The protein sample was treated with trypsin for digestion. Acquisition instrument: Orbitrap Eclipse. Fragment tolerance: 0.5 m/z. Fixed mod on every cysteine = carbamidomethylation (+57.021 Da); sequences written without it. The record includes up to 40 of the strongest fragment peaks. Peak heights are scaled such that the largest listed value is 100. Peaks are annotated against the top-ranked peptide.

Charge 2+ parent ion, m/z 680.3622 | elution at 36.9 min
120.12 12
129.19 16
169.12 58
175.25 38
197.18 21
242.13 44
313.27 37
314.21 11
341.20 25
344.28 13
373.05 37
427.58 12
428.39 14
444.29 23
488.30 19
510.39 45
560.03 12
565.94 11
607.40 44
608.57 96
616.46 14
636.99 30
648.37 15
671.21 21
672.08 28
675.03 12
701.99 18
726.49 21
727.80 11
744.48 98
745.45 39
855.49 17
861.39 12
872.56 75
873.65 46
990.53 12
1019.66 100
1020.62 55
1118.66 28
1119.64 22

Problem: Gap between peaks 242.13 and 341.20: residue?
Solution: The two peaks differ by 99.07; this matches valine (V), residue mass 99.07.

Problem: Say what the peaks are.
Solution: 175.25 is y1, 444.29 is y4, 607.40 is y5, 744.48 is y6, 373.05 is y6²⁺, 872.56 is y7, 1019.66 is y8, 510.39 is y8²⁺, 1118.66 is y9, 560.03 is y9²⁺, 608.57 is y10²⁺, 636.99 is y11²⁺, 242.13 is b3, 341.20 is b4, 488.30 is b5, 616.46 is b6, 726.49 is y6-H2O, 855.49 is y7-NH3, 313.27 is a4, 671.21 is precursor-H2O²⁺, 120.12 is imm. F, 745.45 is y6 iso1, 873.65 is y7 iso1, 1020.62 is y8 iso1, 1119.64 is y9 iso1

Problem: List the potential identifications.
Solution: SGPVFQHYAVVR, probability 0.99

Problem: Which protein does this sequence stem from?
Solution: Microtubule-binding protein (TGME49_249990, A0A125YQ73), residues 495 to 506.

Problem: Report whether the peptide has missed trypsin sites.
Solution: No.

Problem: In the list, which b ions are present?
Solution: b3, b4, b5 and b6.